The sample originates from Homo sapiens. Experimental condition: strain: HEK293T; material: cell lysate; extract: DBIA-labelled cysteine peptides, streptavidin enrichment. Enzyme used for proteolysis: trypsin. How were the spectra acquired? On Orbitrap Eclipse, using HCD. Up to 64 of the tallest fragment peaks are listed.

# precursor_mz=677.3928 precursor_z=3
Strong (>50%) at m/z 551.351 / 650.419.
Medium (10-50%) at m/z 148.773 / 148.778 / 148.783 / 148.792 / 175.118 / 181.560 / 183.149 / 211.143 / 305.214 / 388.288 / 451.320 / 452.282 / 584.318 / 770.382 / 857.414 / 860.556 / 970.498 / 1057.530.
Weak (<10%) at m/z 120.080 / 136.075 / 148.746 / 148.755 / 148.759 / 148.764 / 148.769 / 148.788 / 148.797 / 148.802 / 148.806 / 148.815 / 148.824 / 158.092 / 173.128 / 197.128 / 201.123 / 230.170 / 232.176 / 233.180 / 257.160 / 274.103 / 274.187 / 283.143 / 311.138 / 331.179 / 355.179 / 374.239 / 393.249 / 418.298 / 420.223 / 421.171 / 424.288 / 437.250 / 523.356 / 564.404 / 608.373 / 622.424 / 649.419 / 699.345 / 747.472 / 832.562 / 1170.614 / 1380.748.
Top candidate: [TMTpro]-FVVPLLSISADFYVR 0.99
Calculated monoisotopic mass: 2029.1573 Da
Error: -0.4 ppm
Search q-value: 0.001
Taxon: Homo sapiens
Precursor neutral mass: 2029.157 Da
Residues whose order the peaks leave open: none
Ions assigned: 650.419 (b3) | 551.351 (b2) | 857.414 (y7) | 584.318 (y4) | 452.282 (b1) | 1057.530 (y9) | 305.214 (cleaved tag) | 860.556 (b5) | 183.149 (int PL-CO) | 211.143 (int PL) | 175.118 (y1) | 770.382 (y6) | 970.498 (y8) | 622.424 (a3) | 699.345 (y5) | 120.080 (imm(F)) | 1170.614 (y10) | 523.356 (a2) | 274.103 (int SAD) | 173.128 (int LS-CO) | 136.075 (imm(Y)) | 424.288 (a1) | 197.128 (int VP) | 257.160 (y2-NH3) | 201.123 (int LS) | 283.143 (int FY-CO) | 274.187 (y2) | 832.562 (a5) | 421.171 (int SADF) | 437.250 (y3) | 420.223 (y3-NH3) | 158.092 (y1-NH3) | 1380.748 (y12) | 311.138 (int FY) | 747.472 (b4)